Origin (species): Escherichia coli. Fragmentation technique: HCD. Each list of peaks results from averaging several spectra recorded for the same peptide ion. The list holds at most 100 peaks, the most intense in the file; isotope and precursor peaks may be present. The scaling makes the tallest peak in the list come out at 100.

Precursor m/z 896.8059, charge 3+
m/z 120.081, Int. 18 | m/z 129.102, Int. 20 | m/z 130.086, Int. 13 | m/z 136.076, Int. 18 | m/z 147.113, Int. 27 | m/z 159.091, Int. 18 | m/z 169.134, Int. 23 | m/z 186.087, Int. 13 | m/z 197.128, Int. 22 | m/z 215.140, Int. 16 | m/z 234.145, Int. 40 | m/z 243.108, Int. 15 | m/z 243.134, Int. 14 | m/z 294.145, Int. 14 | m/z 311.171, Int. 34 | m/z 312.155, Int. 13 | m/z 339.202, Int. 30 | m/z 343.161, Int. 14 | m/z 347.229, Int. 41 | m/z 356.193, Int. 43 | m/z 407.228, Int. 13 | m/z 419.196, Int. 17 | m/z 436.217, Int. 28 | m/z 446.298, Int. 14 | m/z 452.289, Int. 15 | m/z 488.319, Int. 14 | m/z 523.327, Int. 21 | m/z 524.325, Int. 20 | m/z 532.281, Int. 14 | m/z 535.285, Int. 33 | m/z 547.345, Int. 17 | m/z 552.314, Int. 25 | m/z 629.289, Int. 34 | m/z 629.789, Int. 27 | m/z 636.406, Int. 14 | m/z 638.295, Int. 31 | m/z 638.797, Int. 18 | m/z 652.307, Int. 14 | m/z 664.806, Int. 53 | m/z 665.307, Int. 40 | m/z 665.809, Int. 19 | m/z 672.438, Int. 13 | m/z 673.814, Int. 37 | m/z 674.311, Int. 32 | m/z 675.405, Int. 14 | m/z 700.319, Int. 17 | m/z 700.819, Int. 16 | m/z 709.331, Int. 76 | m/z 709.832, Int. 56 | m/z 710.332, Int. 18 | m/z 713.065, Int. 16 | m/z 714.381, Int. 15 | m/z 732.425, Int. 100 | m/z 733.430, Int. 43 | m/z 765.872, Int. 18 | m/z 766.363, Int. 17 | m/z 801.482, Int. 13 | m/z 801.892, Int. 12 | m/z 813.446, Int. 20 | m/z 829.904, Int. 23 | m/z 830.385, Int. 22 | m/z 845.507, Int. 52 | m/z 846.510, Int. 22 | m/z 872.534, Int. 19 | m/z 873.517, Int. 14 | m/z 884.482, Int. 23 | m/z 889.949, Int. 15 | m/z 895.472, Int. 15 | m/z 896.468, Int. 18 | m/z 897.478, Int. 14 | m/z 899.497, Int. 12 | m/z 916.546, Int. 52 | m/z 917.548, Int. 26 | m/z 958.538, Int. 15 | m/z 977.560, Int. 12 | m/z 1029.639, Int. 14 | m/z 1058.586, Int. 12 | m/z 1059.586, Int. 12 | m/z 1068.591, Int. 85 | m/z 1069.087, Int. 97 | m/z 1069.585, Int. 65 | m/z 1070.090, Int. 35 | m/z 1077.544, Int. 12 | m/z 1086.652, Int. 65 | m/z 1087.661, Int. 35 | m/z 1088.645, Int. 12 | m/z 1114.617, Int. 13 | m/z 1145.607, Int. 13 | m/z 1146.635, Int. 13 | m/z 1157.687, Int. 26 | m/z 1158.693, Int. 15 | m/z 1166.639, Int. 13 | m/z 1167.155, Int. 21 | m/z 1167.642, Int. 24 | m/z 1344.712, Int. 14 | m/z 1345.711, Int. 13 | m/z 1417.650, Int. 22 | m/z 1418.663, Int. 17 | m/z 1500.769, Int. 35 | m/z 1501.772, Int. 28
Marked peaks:
* 147.113 = y1 +K
* 234.145 = y2 +S
* 347.229 = y3 +L
* 446.298 = y4 +V
* 547.345 = y5 +T
* 675.405 = y6 +Q
* 732.425 = y7 +G
* 845.507 = y8 +L
* 916.546 = y9 +A
* 1029.639 = y10 +L
* 1086.652 = y11 +G
* 1157.687 = y12 +A
* 766.363 = b14^2+
* 129.102 = y1-H2O
* 130.086 = y1-NH3
* 215.140 = y4-NH3^2+
* 1344.712 = precursor^2+
* 120.081 = imm. F
* 733.430 = y7 13C
* 846.510 = y8 13C
* 917.548 = y9 13C
* 1087.661 = y11 13C
* 1158.693 = y12 13C
Call: N[Deamidated]PFHPFATFDTAALAGLALGQTVLSK (0.90)
Modifications: deamidation on N1 | Chemical formula: C125H190N30O36 | Matched intensity: 28% | Cleavages seen: 12 of 25 | Species: Escherichia coli | Residues whose order the peaks leave open: N1-L14